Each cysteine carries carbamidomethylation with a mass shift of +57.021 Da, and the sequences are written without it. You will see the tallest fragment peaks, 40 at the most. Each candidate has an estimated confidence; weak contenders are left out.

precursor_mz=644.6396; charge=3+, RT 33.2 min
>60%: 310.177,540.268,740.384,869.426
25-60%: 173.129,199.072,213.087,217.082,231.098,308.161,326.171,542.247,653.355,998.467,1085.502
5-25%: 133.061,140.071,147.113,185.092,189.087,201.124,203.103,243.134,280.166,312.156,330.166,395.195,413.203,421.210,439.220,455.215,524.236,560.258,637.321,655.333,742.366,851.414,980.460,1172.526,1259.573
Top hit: ETIESLSSSEESITEYK (0.99)
Elemental formula: C81H130N18O36
Theoretical neutral mass: 1930.8895 Da
Mass error: +3.9 ppm
Matched intensity: 86%
Bonds covered: 13 of 16
Species: Homo sapiens
Residues the ladder does not order: E1-T2, I3-S5
Peak assignments: y(1)+ 147.113 | y(2)+ 310.177 | y(3)+ 439.220 | y(4)+ 540.268 | y(5)+ 653.355 | y(6)+ 740.384 | y(7)+ 869.426 | y(8)+ 998.467 | y(9)+ 1085.502 | y(10)+ 1172.526 | y(11)+ 1259.573 | y(15)++ 851.414 | b(2)+ 231.098 | b(5)+ 560.258 | y(3)-H2O+ 421.210 | y(8)-H2O+ 980.460 | b(2)-H2O+ 213.087 | b(3)-H2O+ 326.171 | b(4)-H2O+ 455.215 | b(5)-H2O+ 542.247 | b(6)-H2O+ 655.333 | b(7)-H2O+ 742.366 | a(2)+ 203.103 | int(SL-CO) 173.129 | int(ES-CO) 189.087 | int(ES-H2O) 199.072 | int(SL) 201.124 | int(ES) 217.082 | int(IE) 243.134 | int(IES-H2O) 312.156 | int(IES) 330.166

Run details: The sample derives from Homo sapiens. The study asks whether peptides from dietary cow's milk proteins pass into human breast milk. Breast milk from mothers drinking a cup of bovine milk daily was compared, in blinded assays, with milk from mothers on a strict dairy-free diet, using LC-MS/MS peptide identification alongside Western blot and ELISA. Sample conditions: material: breast milk. Digestion protease: trypsin. Method used for fragmentation: HCD.